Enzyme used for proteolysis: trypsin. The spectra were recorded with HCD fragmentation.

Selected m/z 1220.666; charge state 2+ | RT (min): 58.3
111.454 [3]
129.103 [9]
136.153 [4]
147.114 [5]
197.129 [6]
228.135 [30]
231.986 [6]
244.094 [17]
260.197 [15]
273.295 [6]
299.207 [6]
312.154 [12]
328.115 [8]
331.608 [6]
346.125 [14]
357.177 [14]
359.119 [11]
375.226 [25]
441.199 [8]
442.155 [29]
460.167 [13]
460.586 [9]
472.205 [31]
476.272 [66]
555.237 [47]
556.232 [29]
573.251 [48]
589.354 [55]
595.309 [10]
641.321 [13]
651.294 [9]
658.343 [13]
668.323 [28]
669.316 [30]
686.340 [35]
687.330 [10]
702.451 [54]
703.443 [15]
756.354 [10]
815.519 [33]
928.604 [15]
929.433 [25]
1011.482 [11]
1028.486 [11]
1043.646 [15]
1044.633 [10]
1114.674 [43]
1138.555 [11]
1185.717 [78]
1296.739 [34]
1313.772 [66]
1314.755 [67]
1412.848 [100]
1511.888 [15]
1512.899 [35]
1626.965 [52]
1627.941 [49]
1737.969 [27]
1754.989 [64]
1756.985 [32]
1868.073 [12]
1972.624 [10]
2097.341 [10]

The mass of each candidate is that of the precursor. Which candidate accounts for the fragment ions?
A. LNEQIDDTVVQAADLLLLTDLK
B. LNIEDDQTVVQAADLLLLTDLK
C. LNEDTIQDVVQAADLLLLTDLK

Result: C, LNEDTIQDVVQAADLLLLTDLK. Count the b and y ions that match: 18 for A, 17 for B and 23 for C.

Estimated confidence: very high
Peak labels: 1412.848 = y13, 1185.717 = y11, 476.272 = y4, 1313.772 = y12, 1754.989 = y16, 589.354 = y5, 702.451 = y6, 573.251 = b5, 555.237 = b5-H2O, 1114.674 = y10, 686.340 = b6, 1296.739 = y12-NH3, 815.519 = y7, 472.205 = b4, 228.135 = b2, 669.316 = b6-NH3, 556.232 = b5-NH3, 668.323 = b6-H2O, 1737.969 = y16-NH3, 375.226 = y3, 929.433 = b8, 244.094 = int NE, 260.197 = y2, 1511.888 = y14, 1043.646 = y9, 928.604 = y8, 357.177 = b3, 346.125 = int EDT, 658.343 = a6, 460.167 = int NEDT, 1868.073 = y17, 1011.482 = b9-NH3, 1028.486 = b9, 359.119 = int NED, 129.103 = y1-H2O, 328.115 = int EDT-H2O, 147.114 = y1